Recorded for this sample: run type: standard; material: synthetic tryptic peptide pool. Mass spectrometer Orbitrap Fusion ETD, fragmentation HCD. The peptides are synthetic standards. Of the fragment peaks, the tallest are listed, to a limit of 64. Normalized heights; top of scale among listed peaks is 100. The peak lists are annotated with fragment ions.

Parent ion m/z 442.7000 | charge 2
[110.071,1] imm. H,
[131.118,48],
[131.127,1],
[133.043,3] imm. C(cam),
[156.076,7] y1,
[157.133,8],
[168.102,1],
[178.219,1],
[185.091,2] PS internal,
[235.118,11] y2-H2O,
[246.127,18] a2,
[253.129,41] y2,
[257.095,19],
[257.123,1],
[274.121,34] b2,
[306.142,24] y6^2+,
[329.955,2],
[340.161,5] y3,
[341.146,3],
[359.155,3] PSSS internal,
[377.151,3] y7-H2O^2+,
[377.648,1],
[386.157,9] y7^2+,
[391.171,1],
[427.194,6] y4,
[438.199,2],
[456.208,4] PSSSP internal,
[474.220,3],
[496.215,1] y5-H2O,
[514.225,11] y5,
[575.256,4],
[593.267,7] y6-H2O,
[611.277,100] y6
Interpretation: LC[Carbamidomethyl]PSSSPH
Match confidence: secure
Next best: none
Molecular formula: C36H57N11O13S
Calculated mass: 883.3858 Da
Error: -0.4 ppm
Intensity explained: 75%
Bond coverage: 7 of 7
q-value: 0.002
Termini: one end was not made by the enzyme